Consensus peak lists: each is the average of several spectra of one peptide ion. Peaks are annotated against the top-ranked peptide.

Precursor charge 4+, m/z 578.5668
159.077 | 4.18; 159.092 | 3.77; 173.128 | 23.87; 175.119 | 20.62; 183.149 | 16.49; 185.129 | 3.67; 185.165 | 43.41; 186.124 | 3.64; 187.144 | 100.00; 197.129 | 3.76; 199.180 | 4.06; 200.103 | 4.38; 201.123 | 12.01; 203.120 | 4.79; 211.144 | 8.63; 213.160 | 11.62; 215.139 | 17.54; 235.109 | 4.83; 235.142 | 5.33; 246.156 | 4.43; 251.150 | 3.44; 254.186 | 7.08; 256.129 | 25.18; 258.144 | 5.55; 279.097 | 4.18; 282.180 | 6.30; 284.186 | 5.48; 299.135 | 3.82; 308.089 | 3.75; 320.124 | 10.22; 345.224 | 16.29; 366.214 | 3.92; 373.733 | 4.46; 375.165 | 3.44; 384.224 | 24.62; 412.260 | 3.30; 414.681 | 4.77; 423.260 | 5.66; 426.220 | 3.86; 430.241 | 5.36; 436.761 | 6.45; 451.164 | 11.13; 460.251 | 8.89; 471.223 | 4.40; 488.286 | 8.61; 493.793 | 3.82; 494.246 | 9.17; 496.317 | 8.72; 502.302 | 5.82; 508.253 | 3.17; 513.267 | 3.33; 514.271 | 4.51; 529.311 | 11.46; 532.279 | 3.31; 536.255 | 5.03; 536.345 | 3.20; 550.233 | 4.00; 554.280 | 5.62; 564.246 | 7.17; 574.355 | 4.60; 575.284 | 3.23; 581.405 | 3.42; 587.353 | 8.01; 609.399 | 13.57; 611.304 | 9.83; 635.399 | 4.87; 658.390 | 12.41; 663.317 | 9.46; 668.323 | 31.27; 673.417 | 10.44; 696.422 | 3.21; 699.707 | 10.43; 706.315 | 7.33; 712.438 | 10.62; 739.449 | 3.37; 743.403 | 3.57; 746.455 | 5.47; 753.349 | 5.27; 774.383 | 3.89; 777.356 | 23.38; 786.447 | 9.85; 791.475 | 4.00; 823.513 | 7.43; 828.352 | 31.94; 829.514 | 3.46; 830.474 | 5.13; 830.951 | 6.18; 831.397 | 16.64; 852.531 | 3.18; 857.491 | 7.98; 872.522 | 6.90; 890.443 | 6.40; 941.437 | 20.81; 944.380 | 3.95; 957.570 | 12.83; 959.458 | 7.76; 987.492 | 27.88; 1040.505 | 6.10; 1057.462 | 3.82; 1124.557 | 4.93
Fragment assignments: y1 (175.12), y3 (426.22), y5 (554.28), y6 (611.30), y7 (668.32), y8 (828.35), y8^2+ (414.68), y9 (941.44), y9^2+ (471.22), y10 (1040.51), y20^3+ (699.71), b2 (215.14), b2-H2O (197.13), a2 (187.14)
Best hit: TLPGLRSALKYAVLC(+57.02)GGGANHR (highly likely)
Elemental formula: C100H167N33O28S | Protein's organism: Escherichia coli | Residues the ladder does not order: T1-L2, P3-A12, G18-A19, N20-H21

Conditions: This one is from Escherichia coli. The technique used to fragment the peptides was HCD.